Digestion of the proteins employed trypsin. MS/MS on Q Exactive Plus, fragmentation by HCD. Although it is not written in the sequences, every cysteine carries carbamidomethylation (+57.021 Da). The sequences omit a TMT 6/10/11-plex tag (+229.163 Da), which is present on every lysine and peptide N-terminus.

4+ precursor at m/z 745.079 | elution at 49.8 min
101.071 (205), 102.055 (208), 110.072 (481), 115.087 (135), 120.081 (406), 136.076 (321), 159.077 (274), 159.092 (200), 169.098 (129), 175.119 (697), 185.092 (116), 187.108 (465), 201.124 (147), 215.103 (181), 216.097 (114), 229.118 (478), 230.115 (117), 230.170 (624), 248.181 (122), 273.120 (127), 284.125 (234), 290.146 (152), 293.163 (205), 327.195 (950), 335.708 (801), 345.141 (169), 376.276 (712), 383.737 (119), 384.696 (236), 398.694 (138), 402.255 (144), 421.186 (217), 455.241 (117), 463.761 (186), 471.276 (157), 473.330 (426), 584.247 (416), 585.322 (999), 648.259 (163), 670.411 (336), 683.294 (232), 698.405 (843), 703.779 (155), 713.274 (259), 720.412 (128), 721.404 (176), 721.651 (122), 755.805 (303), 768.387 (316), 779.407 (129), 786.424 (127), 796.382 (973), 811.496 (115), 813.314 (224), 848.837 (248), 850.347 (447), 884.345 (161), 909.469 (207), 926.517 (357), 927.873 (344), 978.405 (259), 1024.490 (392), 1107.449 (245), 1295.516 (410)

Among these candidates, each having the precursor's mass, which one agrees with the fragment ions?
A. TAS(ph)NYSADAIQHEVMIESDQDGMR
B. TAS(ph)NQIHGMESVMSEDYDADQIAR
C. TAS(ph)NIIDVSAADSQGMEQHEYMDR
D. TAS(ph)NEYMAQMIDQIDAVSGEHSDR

Result: C, TAS(ph)NIIDVSAADSQGMEQHEYMDR. Matched b and y ions per candidate: 3 for A, 3 for B, 20 for C and 4 for D.

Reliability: almost certain
Marked peaks:
- 101.071: immonium Q
- 102.055: immonium E
- 110.072: immonium H
- 136.076: immonium Y
- 159.077: internal-SA
- 169.098: internal-VS-H2O
- 175.119: y1
- 187.108: internal-VS
- 201.124: internal-ID-CO
- 215.103: internal-DV
- 216.097: internal-SQ
- 229.118: internal-ID
- 230.115: internal-SAA
- 230.170: intact tag
- 273.120: y2-NH3
- 284.125: y6^3+
- 290.146: y2
- 345.141: internal-SAAD
- 402.255: b2
- 421.186: y3
- 471.276: b3-H3PO4
- 584.247: y4
- 585.322: b4-H3PO4
- 648.259: y10^2+
- 683.294: b4
- 698.405: b5-H3PO4
- 703.779: y11-NH3^2+
- 755.805: y12^2+
- 768.387: a5
- 796.382: b5
- 811.496: b6-H3PO4
- 813.314: y13^2+
- 848.837: y14^2+
- 850.347: y6
- 884.345: y15^2+
- 909.469: b6
- 926.517: b7-H3PO4
- 927.873: y16^2+
- 978.405: y7
- 1024.490: b7
- 1107.449: y8
- 1295.516: y10